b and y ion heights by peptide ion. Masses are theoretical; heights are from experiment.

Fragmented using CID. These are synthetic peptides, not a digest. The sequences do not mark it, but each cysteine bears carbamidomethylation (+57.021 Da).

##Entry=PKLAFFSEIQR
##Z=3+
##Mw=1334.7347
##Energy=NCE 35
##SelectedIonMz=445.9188
152.092; 1% = y2++
170.123; 1% = b3++
175.119; 10% = y1
205.642; 1% = b4++
208.634; 6% = y3++
226.155; 7% = b2
273.156; 2% = y4++
279.176; 6% = b5++
303.178; 42% = y2
316.672; 32% = y5++
339.239; 34% = b3
352.710; 38% = b6++
390.206; 30% = y6++
396.226; 11% = b7++
410.276; 11% = b4
416.262; 95% = y3
460.747; 27% = b8++
463.740; 5% = y7++
499.259; 2% = y8++
517.289; 12% = b9++
545.304; 58% = y4
555.801; 6% = y9++
557.345; 37% = b5
581.319; 8% = b10++
619.848; 3% = y10++
632.336; 100% = y5
704.413; 31% = b6
779.405; 6% = y6
791.445; 6% = b7
920.488; 8% = b8
926.473; 1% = y7
997.510; 1% = y8
1033.572; 1% = b9
//

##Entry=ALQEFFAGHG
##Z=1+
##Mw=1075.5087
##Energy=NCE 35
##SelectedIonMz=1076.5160
313.187; 1% = b3
341.157; 4% = y4
442.230; 1% = b4
488.225; 11% = y5
589.298; 3% = b5
635.294; 13% = y6
736.366; 9% = b6
764.336; 6% = y7
807.404; 11% = b7
864.425; 15% = b8
892.395; 4% = y8
1001.484; 100% = b9
1005.479; 1% = y9
//

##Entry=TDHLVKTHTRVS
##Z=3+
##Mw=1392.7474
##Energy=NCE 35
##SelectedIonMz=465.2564
217.082; 7% = b2
234.116; 1% = b4++
283.650; 1% = b5++
300.167; 20% = y5++
350.690; 23% = y6++
354.141; 35% = b3
361.219; 3% = y3
398.222; 8% = b7++
414.738; 39% = y7++
462.267; 2% = y4
517.275; 9% = b9++
520.814; 93% = y9++
566.293; 23% = b5
589.344; 100% = y10++
599.326; 21% = y5
646.857; 12% = y11++
694.388; 11% = b6
700.374; 14% = y6
828.469; 3% = y7
927.537; 3% = y8
//

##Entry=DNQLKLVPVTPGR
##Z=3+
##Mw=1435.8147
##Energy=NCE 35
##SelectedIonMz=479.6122
165.100; 1% = y3++
175.119; 2% = y1
215.624; 1% = y4++
230.077; 1% = b2
232.140; 1% = y2
265.158; 1% = y5++
300.161; 1% = b5++
313.685; 100% = y6++
329.193; 5% = y3
356.703; 5% = b6++
358.136; 2% = b3
363.219; 2% = y7++
430.241; 14% = y4
454.764; 7% = b8++
483.808; 1% = y9++
504.298; 5% = b9++
529.309; 6% = y5
540.350; 6% = y10++
554.822; 8% = b10++
599.315; 3% = b5
603.348; 2% = b11++
604.380; 7% = y11++
626.362; 71% = y6
661.401; 1% = y12++
712.399; 19% = b6
725.430; 1% = y7
811.467; 40% = b7
838.515; 1% = y8
908.520; 1% = b8
1007.588; 1% = b9
1079.693; 1% = y10
1108.636; 1% = b10
//

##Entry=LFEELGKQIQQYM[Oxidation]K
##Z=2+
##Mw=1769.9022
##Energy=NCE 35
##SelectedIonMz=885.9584
261.160; 6% = b2
294.148; 15% = y2
390.202; 8% = b3
409.226; 1% = b7++
457.212; 32% = y3
473.256; 2% = b8++
519.245; 32% = b4
570.298; 5% = y9++
585.270; 29% = y4
593.827; 3% = b10++
626.840; 19% = y10++
632.329; 36% = b5
657.856; 18% = b11++
689.350; 16% = b6
691.361; 40% = y11++
713.329; 40% = y5
739.388; 18% = b12++
755.882; 41% = y12++
812.906; 14% = b13++
817.445; 20% = b7
826.413; 41% = y6
829.416; 34% = y13++
945.504; 35% = b8
954.471; 64% = y7
1058.588; 69% = b9
1082.566; 29% = y8
1139.588; 100% = y9
1186.647; 49% = b10
1252.672; 30% = y10
1314.705; 36% = b11
1381.714; 10% = y11
1477.769; 33% = b12
1510.757; 5% = y12
1624.804; 8% = b13
1657.825; 1% = y13
//

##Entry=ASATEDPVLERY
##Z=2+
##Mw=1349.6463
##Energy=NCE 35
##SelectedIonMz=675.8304
230.114; 1% = b3
331.161; 9% = b4
338.182; 33% = y2
388.719; 1% = y6++
446.232; 1% = y7++
460.204; 12% = b5
467.225; 35% = y3
510.753; 2% = y8++
561.277; 14% = y9++
575.231; 42% = b6
580.309; 30% = y4
585.293; 39% = b11++
596.796; 38% = y10++
640.312; 5% = y11++
679.377; 1% = y5
771.352; 19% = b8
776.430; 100% = y6
884.436; 16% = b9
891.457; 74% = y7
1013.479; 20% = b10
1020.500; 32% = y8
1121.547; 19% = y9
1169.580; 1% = b11
1192.584; 5% = y10
1279.616; 1% = y11
//

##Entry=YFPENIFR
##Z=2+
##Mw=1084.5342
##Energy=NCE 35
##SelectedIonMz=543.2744
175.119; 1% = y1
311.139; 33% = b2
322.187; 2% = y2
388.208; 88% = y6++
408.192; 1% = b3
435.271; 1% = y3
461.743; 1% = y7++
537.234; 1% = b4
549.314; 1% = y4
651.277; 1% = b5
678.357; 1% = y5
764.361; 1% = b6
775.410; 100% = y6
911.430; 1% = b7
922.478; 1% = y7
//

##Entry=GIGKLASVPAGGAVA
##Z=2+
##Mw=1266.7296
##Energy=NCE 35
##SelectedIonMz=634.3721
189.123; 1% = y2
228.134; 1% = b3
260.160; 1% = y3
314.195; 1% = b7++
317.182; 1% = y4
356.229; 2% = b4
374.203; 1% = y5
412.255; 2% = b9++
445.241; 1% = y6
447.774; 1% = b10++
469.313; 5% = b5
476.285; 2% = b11++
504.795; 16% = b12++
540.314; 27% = b13++
540.350; 27% = b6
542.293; 100% = y7
549.319; 8% = y13++
589.848; 66% = b14++
627.382; 7% = b7
641.362; 3% = y8
726.451; 97% = b8
728.394; 10% = y9
799.431; 4% = y10
823.504; 3% = b9
894.541; 1% = b10
912.515; 2% = y11
951.562; 1% = b11
1008.584; 7% = b12
1040.610; 1% = y12
1079.621; 2% = b13
1097.631; 1% = y13
1178.689; 1% = b14
//

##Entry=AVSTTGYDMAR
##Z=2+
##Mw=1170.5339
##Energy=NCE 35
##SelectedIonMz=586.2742
171.113; 6% = b2
175.119; 3% = y1
246.156; 6% = y2
258.145; 7% = b3
328.147; 1% = y5++
359.193; 7% = b4
377.197; 8% = y3
407.182; 5% = y7++
457.705; 7% = y8++
460.240; 21% = b5
492.223; 36% = y4
501.221; 72% = y9++
517.262; 8% = b6
550.756; 8% = y10++
655.287; 22% = y5
680.325; 10% = b7
712.308; 95% = y6
795.352; 7% = b8
813.356; 40% = y7
914.404; 21% = y8
926.392; 5% = b9
997.430; 5% = b10
1001.436; 100% = y9
//

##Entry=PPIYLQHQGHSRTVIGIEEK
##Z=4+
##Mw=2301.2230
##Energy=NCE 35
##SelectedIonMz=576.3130
195.113; 1% = b2
203.103; 1% = y3++
276.155; 17% = y2
288.155; 4% = y5++
308.197; 5% = b3
344.697; 2% = y6++
377.884; 2% = y10+++
391.205; 5% = b10+++
394.232; 3% = y7++
405.198; 5% = y3
420.216; 4% = b11+++
423.570; 2% = y11+++
425.235; 13% = b7++
471.260; 7% = b4
472.249; 8% = b12+++
485.263; 8% = y13+++
489.264; 27% = b8++
517.775; 9% = b9++
518.282; 9% = y4
522.806; 8% = y9++
538.955; 19% = b14+++
566.322; 14% = y10++
573.636; 1% = y15+++
584.344; 5% = b5
586.304; 3% = b10++
595.657; 9% = b16+++
611.331; 4% = y16+++
633.351; 16% = b17+++
634.852; 5% = y11++
663.362; 41% = y12++
665.685; 28% = y17+++
676.366; 95% = b18+++
688.388; 7% = y6
703.380; 23% = y18+++
712.403; 12% = b6
719.380; 26% = b19+++
727.392; 29% = y13++
735.731; 100% = y19+++
758.394; 3% = b13++
787.456; 7% = y7
795.921; 18% = y14++
807.929; 7% = b14++
849.462; 8% = b7
859.950; 2% = y15++
864.471; 4% = b15++
888.504; 2% = y8
892.981; 12% = b16++
949.523; 8% = b17++
977.520; 2% = b8
998.024; 7% = y17++
1034.542; 1% = b9
1044.605; 1% = y9
1054.566; 1% = y18++
1078.566; 1% = b19++
1131.637; 1% = y10
//

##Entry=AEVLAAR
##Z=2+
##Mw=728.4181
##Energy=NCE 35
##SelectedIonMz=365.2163
175.119; 15% = y1
201.087; 60% = b2
246.156; 8% = y2
265.176; 7% = y5++
300.155; 27% = b3
317.193; 25% = y3
329.698; 5% = y6++
413.239; 14% = b4
430.277; 49% = y4
484.277; 5% = b5
529.346; 100% = y5
555.314; 3% = b6
658.388; 1% = y6
//